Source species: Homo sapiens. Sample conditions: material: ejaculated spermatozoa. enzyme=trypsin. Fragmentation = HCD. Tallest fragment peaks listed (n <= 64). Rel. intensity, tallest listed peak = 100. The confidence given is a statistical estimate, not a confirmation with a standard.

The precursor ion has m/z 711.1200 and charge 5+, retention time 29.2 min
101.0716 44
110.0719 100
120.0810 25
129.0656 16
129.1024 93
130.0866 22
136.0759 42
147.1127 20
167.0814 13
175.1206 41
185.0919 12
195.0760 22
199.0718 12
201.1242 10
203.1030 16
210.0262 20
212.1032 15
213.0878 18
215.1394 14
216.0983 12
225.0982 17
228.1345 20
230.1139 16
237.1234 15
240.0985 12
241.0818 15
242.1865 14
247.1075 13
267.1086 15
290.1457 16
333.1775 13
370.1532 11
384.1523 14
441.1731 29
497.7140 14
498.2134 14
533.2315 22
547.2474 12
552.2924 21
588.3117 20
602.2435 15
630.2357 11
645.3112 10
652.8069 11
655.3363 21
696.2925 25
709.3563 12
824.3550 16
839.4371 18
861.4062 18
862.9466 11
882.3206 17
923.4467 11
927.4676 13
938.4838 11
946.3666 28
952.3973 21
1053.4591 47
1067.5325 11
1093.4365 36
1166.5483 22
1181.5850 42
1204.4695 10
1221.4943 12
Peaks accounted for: 175.1206 (y1) | 290.1457 (y2) | 533.2315 (y4) | 696.2925 (y5) | 824.3550 (y6) | 952.3973 (y7) | 1053.4591 (y8) | 1166.5483 (y9) | 240.0985 (b2-H2O) | 241.0818 (b2-NH3) | 630.2357 (b6-H2O) | 384.1523 (b7-H2O++) | 882.3206 (b8-NH3) | 441.1731 (b8-H2O++) | 497.7140 (b9-H2O++) | 498.2134 (b9-NH3++) | 547.2474 (b10-H2O++) | 101.0716 (a1) | 230.1139 (a2) | 215.1394 (internal IT) | 225.0982 (internal SH) | 228.1345 (internal NI) | 267.1086 (internal EH) | 110.0719 (H immonium) | 136.0759 (Y immonium)
First choice: QESSESHNIVITEHEVAQDDHLTQQYNEDR
Assignment confidence: probable
PTMs: none; Formula: C146H223N45O59; Theoretical neutral mass: 3550.5833 Da; Bonds covered: 8 of 29; Protein: Semenogelin-2 (SEMG2, Q02383); Organism: Homo sapiens; Observed mass: 3550.564 Da; Residues whose order the peaks leave open: Q1-H21, N27-E28